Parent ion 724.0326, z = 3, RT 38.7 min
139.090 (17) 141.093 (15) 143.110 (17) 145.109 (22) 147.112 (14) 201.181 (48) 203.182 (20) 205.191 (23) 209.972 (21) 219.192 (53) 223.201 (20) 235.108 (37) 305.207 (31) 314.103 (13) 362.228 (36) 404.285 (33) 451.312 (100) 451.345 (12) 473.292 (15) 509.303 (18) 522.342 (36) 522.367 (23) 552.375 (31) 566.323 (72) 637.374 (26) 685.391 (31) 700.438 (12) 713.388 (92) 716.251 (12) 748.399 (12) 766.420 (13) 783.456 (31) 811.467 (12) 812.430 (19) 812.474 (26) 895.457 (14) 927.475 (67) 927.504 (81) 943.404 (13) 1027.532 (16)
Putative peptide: [+304.2054]-GFGFVDFNSEEDAK[+304.2054]
Est. probability: 0.99
Alternatives: none
Error: -3.7 ppm | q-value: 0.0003 | Order not fixed by the main ion series: F7-S9
Annotated peaks: 451.312 y1; 522.342 y2; 637.374 y3; 766.420 y4; 895.457 y5; 362.228 b1; 509.303 b2; 566.323 b3; 713.388 b4; 812.474 b5; 927.475 b6; 748.399 y4-18; 685.391 a4; 305.207 intact tag

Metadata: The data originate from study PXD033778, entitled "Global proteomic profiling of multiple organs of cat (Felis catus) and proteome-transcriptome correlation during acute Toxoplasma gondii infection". The sample comes from Felis catus. Protein digestion was performed with trypsin. Which instrument? TripleTOF 5600.